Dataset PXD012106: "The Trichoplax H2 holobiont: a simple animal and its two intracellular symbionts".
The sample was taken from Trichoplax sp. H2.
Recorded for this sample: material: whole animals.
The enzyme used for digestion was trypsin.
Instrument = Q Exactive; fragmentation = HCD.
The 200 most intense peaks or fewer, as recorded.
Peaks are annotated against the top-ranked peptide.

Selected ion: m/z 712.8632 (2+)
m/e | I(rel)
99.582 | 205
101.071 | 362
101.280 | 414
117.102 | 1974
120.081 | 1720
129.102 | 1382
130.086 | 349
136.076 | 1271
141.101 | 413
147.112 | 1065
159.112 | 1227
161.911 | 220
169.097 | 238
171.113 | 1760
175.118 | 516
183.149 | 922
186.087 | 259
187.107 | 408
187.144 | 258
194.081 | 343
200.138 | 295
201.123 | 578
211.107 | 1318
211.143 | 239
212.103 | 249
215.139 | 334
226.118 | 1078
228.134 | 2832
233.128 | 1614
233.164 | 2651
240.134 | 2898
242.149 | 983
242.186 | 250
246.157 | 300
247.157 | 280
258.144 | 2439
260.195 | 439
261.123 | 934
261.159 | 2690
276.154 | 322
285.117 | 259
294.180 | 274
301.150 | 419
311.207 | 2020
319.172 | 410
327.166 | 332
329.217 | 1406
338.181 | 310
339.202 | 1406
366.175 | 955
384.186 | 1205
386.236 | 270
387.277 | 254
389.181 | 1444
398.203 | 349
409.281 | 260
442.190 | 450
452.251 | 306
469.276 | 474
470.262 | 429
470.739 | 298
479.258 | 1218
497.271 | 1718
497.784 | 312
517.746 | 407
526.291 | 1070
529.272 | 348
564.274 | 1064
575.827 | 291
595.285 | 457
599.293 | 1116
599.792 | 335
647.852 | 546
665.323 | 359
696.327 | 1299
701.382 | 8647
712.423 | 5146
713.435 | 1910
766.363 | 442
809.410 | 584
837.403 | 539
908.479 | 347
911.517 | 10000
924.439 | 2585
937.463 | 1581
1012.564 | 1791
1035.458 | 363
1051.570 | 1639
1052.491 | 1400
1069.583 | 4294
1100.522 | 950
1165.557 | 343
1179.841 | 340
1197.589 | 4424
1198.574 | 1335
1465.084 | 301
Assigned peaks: 1197.589 y10, 228.134 b2, 120.081 immonium F, 937.463 y8, 211.107 b2-NH3, 696.327 y6, 136.076 immonium Y, 599.293 y10++, 1100.522 y9, 809.410 y7, 175.118 y1, 595.285 y5, 319.172 y3, 101.071 immonium Q, 599.792 y10++ iso1, 200.138 a2
Candidate: VQPYQLTFEGSR
Conf.: very high, 99%
Modifications: none
Elemental formula: C64H97N17O20
Calculated mass: 1423.7096 Da
Explained intensity: 18%
Protein: MAM domain-containing protein (TRIADDRAFT_64188, B3S5U0)
Location: 1193-1204
Precursor neutral mass: 1423.712 Da
Likely co-fragmented peptide: IGSVGTPIPNTELK/2 at m/z 713.40, with 147.112 y1, 171.113 b2, 258.144 b3, 260.195 y2, 701.382 y6, 911.517 y8, 1012.564 y9, 1069.583 y10